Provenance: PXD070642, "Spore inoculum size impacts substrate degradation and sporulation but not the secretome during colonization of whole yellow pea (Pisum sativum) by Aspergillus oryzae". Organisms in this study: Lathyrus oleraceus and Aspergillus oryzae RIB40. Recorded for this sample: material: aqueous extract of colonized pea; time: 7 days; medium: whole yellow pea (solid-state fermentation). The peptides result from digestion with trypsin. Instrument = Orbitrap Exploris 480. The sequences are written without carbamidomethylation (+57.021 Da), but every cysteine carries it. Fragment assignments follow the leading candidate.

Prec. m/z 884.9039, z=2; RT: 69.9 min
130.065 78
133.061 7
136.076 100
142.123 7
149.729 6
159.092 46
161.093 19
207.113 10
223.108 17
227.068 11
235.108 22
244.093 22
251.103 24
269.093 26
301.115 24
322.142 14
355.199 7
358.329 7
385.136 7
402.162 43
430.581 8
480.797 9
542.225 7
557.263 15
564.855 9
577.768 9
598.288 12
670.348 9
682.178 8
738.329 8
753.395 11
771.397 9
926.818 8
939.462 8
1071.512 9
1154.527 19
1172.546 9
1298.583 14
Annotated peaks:
161.093	y2 +AA
244.093	b2 +DQ
301.115	b3 +G
402.162	b4 +T
598.288	b6 +PV
1071.512	b11
1172.546	b12 +T
227.068	b2-NH3
385.136	b4-NH3
738.329	b8-H2O
1154.527	b12-H2O
207.113	int. YA-CO
223.108	int. SY-CO
235.108	int. YA
251.103	int. SY
322.142	int. SYA
355.199	int. GTPV
136.076	immonium Y
159.092	immonium W
Possible peptides:
1) DQGTPVSASDLTWSYAA: 90%
Modifications: none | Molecular formula: C77H113N19O29 | Monoisotopic mass: 1767.7952 Da | Bond coverage: 7 of 16 | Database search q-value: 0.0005 | Protein: glucan 1,4-alpha-glucosidase (AO090003000321, Q2ULP9) | Position in protein: 432-448 | Peptide ends: one end was not made by the enzyme